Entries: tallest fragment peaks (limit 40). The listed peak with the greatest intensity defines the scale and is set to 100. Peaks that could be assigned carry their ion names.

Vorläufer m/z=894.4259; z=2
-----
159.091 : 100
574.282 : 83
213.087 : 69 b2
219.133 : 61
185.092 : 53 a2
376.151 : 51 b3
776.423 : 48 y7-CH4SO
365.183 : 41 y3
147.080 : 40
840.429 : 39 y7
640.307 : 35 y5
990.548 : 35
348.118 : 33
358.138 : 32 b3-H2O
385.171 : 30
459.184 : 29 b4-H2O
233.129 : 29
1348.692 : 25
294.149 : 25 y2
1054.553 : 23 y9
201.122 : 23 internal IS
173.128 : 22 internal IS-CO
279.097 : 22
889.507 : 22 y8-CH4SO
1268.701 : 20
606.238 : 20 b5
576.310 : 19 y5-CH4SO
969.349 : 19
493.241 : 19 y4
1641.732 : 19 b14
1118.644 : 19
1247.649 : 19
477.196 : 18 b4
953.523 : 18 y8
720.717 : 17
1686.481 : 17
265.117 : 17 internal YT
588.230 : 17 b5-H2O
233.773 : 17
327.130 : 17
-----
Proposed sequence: DPYTEQTISLFQAM[+15.9949]K
Certainty: 0.99
Formula: C79H122N18O27S; Neutral mass: 1786.837 Da

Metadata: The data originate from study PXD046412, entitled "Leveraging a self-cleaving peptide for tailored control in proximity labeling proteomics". Derived from Homo sapiens. Recorded for this sample: material: cells; extract: streptavidin pull-down of biotinylated proteins. The peptides result from digestion with trypsin. The measurements were made on Q Exactive HF. Note that fragments of known charge are reported as if singly charged.